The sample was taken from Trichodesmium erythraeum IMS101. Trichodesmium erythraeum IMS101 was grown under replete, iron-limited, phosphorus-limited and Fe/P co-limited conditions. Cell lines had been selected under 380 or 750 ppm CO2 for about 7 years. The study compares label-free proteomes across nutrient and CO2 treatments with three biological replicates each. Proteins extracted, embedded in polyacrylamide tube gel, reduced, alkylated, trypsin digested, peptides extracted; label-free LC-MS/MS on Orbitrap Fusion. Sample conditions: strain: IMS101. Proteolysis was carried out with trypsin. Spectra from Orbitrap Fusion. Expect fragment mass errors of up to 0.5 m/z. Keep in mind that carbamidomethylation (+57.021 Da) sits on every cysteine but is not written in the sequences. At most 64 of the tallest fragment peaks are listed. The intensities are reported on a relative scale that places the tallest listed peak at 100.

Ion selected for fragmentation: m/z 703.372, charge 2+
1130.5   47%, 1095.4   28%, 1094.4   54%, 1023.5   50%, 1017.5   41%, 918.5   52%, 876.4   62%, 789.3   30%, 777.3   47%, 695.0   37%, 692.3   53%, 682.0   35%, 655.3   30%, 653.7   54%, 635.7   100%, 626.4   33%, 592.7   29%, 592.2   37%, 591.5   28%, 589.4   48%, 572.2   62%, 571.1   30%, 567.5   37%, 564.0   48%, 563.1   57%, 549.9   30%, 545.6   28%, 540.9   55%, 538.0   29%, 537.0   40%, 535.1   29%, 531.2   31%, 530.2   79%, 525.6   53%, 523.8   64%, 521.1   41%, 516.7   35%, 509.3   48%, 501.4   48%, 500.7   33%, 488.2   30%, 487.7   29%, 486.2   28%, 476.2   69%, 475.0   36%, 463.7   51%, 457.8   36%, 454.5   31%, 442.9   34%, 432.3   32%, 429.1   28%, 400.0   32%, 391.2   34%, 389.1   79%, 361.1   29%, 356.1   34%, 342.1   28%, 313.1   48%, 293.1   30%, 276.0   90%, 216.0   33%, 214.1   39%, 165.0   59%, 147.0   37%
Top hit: M[Oxidation]QIVNSQISIEK
Est. probability: 0.99
Mods: oxidation on M1; Elemental formula: C59H104N16O21S; Share of listed intensity explained: 21%; Backbone bonds with an ion: 6 of 11; Protein: branched-chain-amino-acid transaminase (Tery_0889, Q117N4); Position in protein: 1-12; Observed mass: 1404.729 Da; Order not shown by the fragments: M1-Q2, N5-Q7, S9-E11
Identified fragments: 147.0 -> y1, 276.0 -> b2 or y2, 361.1 -> a3, 389.1 -> b3 or y3, 476.2 -> y4, 488.2 -> b4, 509.3 -> y9(2+), 589.4 -> y5, 918.5 -> y8, 1017.5 -> y9, 1130.5 -> y10